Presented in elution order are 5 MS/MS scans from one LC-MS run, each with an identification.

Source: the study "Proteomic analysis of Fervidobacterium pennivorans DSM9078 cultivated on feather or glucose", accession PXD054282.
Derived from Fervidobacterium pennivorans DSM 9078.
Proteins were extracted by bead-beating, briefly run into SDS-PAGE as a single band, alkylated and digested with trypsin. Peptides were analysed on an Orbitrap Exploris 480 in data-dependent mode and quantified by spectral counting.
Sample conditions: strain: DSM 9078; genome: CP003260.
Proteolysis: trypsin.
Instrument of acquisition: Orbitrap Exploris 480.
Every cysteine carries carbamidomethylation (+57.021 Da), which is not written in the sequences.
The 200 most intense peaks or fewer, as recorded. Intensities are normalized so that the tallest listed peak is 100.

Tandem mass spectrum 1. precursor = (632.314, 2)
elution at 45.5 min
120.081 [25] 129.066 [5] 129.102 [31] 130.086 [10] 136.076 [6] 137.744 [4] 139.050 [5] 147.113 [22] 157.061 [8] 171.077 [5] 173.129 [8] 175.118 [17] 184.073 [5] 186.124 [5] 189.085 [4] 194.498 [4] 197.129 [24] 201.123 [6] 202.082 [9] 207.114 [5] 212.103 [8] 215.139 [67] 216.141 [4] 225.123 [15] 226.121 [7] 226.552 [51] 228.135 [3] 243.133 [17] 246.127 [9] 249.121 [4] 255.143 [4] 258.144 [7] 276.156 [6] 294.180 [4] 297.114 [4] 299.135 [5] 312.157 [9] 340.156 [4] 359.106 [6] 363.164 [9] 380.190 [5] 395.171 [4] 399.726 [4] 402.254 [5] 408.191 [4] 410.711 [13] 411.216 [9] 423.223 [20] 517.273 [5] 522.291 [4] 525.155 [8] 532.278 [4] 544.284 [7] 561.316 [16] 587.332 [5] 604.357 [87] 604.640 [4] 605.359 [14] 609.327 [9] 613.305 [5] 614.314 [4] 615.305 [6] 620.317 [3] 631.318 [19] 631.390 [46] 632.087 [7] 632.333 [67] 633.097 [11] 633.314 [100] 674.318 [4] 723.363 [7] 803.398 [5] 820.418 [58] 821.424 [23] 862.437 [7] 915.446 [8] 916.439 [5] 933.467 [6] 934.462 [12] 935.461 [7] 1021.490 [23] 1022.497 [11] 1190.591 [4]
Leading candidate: ELSNPNSVFEK
Posterior probability: 0.99
Close rivals: none found
Share of listed intensity explained: 41%; Bond coverage: 9 of 10; Observed mass: 1262.613 Da
Identified fragments:
imm. F 120.08
y1-H2O 129.10
y1-NH3 130.09
y1 147.11
internal LS-CO 173.13
internal SN-H2O 184.07
internal LS 201.12
internal SN 202.08
internal NP 212.10
a2 215.14
a2 isotope 216.14
b2-H2O 225.12
b2 243.13
y2-H2O 258.14
y2 276.16
internal SNP 299.14
b3-H2O 312.16
y7++ 410.71
y7++ isotope 411.22
y3 423.22
y4 522.29
y5 609.33
internal PNSVFE 674.32
y6 723.36
y7-NH3 803.40
y7 820.42
y7 isotope 821.42
y8 934.46
y8 isotope 935.46
y9 1021.49
y9 isotope 1022.50

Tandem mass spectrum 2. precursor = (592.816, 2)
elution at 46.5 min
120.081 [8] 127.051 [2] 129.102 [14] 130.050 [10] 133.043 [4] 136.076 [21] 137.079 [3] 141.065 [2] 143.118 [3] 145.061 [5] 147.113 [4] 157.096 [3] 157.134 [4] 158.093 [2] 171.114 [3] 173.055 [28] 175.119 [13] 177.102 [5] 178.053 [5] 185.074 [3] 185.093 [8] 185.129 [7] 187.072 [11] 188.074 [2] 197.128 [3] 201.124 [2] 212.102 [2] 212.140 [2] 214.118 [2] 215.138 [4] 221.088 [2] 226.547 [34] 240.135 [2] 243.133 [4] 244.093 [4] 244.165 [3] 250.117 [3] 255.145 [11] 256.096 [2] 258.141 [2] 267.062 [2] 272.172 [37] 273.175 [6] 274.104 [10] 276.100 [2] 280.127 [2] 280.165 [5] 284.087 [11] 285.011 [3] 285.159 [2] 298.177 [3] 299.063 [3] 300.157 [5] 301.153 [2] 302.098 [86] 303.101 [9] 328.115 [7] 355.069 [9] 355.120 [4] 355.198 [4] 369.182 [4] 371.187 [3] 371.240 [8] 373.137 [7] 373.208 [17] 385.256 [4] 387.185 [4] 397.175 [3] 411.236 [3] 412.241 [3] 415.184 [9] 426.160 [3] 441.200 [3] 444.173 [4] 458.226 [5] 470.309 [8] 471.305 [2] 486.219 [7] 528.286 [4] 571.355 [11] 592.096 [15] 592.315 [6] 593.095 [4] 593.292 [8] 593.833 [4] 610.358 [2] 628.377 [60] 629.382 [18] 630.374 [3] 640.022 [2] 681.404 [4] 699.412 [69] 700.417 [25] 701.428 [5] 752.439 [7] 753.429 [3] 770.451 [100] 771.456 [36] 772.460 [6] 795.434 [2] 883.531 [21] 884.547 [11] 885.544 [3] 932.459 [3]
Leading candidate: DGEIAAGTVVPR
Posterior probability: 0.99
Close rivals: none found
Share of listed intensity explained: 67%; Bond coverage: 10 of 11; Observed mass: 1183.617 Da
Identified fragments:
a2 145.06
internal IA-CO 157.13
y1-NH3 158.09
b2 173.06
y1 175.12
internal IA 185.13
internal GE 187.07
internal GE isotope 188.07
internal VP 197.13
internal TV 201.12
internal EI-CO 215.14
internal EI 243.13
y2-NH3 255.15
y2 272.17
y2 isotope 273.18
a3 274.10
b3-H2O 284.09
internal GEI 300.16
b3 302.10
b3 isotope 303.10
y3 371.24
a4 387.19
b4-H2O 397.18
b4 415.18
a5 458.23
y4 470.31
b5 486.22
y5 571.36
y6 628.38
y6 isotope 629.38
y7-H2O 681.40
y7 699.41
y7 isotope 700.42
y8-H2O 752.44
y8-NH3 753.43
y8 770.45
y8 isotope 771.46
y8 2nd isotope 772.46
y9 883.53

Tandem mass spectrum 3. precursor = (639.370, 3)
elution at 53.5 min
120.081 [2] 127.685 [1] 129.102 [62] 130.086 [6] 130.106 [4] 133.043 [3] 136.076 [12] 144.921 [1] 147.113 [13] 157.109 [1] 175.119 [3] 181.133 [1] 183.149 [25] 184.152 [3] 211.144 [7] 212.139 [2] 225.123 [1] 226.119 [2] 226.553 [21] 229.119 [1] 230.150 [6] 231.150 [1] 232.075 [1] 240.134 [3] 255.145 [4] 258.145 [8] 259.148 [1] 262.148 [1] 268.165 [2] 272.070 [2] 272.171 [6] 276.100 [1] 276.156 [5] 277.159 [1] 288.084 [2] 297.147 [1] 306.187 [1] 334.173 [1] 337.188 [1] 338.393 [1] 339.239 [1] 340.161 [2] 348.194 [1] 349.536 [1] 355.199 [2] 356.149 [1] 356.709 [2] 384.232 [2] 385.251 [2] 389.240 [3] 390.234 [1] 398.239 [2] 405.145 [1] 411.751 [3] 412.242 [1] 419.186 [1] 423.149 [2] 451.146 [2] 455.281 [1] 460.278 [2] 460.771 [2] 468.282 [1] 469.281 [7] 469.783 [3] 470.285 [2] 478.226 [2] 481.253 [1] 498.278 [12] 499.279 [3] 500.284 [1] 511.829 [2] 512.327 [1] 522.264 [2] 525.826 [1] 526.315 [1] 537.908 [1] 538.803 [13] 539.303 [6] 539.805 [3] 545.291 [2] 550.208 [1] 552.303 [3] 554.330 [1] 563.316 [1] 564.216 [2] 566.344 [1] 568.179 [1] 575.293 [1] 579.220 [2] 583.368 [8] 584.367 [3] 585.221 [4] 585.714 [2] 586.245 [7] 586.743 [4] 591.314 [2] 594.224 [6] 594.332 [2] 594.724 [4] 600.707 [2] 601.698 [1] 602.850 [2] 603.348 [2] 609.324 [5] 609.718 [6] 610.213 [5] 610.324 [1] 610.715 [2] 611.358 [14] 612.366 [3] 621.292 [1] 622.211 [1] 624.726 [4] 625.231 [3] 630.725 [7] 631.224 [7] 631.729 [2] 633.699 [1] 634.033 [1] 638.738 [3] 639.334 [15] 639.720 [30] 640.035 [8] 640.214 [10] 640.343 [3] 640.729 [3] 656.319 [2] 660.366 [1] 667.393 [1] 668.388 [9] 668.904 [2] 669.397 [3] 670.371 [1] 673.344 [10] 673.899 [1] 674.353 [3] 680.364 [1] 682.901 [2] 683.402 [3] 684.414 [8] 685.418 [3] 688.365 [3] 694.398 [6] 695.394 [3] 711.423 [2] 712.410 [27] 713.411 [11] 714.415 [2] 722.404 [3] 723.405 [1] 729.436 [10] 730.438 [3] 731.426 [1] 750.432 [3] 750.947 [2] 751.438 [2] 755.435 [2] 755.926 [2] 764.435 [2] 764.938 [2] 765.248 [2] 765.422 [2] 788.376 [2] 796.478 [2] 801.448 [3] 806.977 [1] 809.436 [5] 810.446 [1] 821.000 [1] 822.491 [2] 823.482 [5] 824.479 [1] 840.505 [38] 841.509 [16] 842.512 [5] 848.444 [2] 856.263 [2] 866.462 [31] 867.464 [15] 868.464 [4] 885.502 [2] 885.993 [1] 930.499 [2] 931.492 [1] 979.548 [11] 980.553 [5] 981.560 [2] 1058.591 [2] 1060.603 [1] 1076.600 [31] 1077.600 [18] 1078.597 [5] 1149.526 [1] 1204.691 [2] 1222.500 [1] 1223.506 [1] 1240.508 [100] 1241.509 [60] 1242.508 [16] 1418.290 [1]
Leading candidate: RLNNLTKPIGSLGYLEK
Posterior probability: 0.99
Close rivals: none found
Share of listed intensity explained: 53%; Bond coverage: 14 of 16; Observed mass: 1915.088 Da
Identified fragments:
y1-H2O 129.10
y1-NH3 130.09
y1-H2O isotope 130.11
imm. Y 136.08
y1 147.11
internal PI-CO 183.15
internal PI-CO isotope 184.15
internal PI 211.14
internal TK-H2O 212.14
internal TK 230.15
y2-H2O 258.15
y2-H2O isotope 259.15
internal PIG 268.17
y2 276.16
y2 isotope 277.16
b5++ 306.19
internal KPI 339.24
b6-NH3++ 348.19
internal PIGS 355.20
b6++ 356.71
b3 384.23
y3 389.24
b7-H2O++ 411.75
b7-NH3++ 412.24
b8-H2O++ 460.28
b8-NH3++ 460.77
internal PIGSL 468.28
b8++ 469.28
b8++ isotope 469.78
a4 470.29
b4-NH3 481.25
b4 498.28
b4 isotope 499.28
b4 2nd isotope 500.28
b9++ 525.83
y10++ 538.80
y10++ isotope 539.30
y10++ 2nd isotope 539.81
y4 552.30
b10++ 554.33
a5 583.37
a5 isotope 584.37
y5-H2O 591.31
b5-NH3 594.33
y11++ 602.85
y11++ isotope 603.35
y5 609.32
y5 isotope 610.32
b5 611.36
b5 isotope 612.37
parent-NH3+++ 633.70
parent-NH3+++ isotope 634.03
b13-H2O++ 673.90
b13++ 682.90
b13++ isotope 683.40
a6 684.41
a6 isotope 685.42
b6-H2O 694.40
b6 712.41
b6 isotope 713.41
b6 2nd isotope 714.42
y6 722.40
y6 isotope 723.41
b14-H2O++ 755.44
b14-NH3++ 755.93
b14++ 764.44
b14++ isotope 764.94
y7 809.44
y7 isotope 810.45
b7-H2O 822.49
b7-NH3 823.48
b7-NH3 isotope 824.48
b7 840.51
b7 isotope 841.51
b7 2nd isotope 842.51
y8-H2O 848.44
y8 866.46
y8 isotope 867.46
y8 2nd isotope 868.46
b16++ 885.50
y9 979.55
y9 isotope 980.55
y9 2nd isotope 981.56
y10-H2O 1058.59
y10 1076.60
y10 isotope 1077.60
y10 2nd isotope 1078.60
y11 1204.69

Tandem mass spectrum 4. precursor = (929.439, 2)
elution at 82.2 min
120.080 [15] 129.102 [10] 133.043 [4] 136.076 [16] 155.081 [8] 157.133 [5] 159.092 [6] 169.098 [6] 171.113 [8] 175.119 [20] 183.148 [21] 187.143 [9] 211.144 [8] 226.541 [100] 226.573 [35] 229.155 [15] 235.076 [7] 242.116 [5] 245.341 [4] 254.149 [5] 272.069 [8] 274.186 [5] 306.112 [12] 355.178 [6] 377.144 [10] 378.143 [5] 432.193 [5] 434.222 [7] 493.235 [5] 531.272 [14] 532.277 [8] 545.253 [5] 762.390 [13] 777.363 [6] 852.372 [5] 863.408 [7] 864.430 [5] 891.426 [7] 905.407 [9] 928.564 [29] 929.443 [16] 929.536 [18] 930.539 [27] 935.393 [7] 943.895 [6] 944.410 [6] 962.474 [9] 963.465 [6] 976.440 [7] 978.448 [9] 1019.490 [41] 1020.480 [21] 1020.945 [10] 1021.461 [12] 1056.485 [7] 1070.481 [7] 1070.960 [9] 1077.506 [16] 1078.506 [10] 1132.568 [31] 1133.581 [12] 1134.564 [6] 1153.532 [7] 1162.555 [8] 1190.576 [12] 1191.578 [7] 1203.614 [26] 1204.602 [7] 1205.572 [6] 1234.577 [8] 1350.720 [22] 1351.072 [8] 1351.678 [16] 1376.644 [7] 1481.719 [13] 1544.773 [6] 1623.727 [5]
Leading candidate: SM(+15.99)AAMFALGAEGIQMGTR
Posterior probability: 0.99
Close rivals: none found
Share of listed intensity explained: 24%; Bond coverage: 10 of 17; Observed mass: 1856.863 Da
Identified fragments:
imm. F 120.08
y1 175.12
b2 235.08
b3 306.11
b4 377.14
y7 762.39
y8 891.43
y9 962.47
y10 1019.49
y11 1132.57
y11 isotope 1133.58
y12 1203.61
b14-H2O 1376.64
y14 1481.72

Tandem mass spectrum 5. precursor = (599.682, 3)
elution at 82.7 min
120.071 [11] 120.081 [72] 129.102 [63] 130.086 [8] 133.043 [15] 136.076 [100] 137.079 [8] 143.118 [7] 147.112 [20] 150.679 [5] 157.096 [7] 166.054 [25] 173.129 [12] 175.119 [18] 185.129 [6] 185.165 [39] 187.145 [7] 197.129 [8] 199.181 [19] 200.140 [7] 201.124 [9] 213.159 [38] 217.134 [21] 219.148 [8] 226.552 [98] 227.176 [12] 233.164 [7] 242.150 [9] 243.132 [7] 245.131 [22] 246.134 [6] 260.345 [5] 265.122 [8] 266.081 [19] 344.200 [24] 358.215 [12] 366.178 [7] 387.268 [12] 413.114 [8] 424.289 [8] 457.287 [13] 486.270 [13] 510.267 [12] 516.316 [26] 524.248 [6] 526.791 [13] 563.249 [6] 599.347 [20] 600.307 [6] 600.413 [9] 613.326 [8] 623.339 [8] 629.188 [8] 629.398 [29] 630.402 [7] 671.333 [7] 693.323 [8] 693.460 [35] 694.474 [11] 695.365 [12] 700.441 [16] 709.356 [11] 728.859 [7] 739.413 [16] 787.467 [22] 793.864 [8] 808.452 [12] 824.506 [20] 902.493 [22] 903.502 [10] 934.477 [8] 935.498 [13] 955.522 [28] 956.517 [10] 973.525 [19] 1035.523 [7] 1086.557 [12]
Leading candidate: KPVVVGLMADSALEVIR
Posterior probability: 0.99
Close rivals: none found
Share of listed intensity explained: 22%; Bond coverage: 10 of 16; Observed mass: 1796.024 Da
Identified fragments:
y1 175.12
y3 387.27
b4 424.29
y4 516.32
y5 629.40
y5 isotope 630.40
b7 693.46
y6 700.44
y7 787.47
b8 824.51
y8 902.49
y8 isotope 903.50
y9-H2O 955.52
y9-H2O isotope 956.52
y9 973.53
y10-H2O 1086.56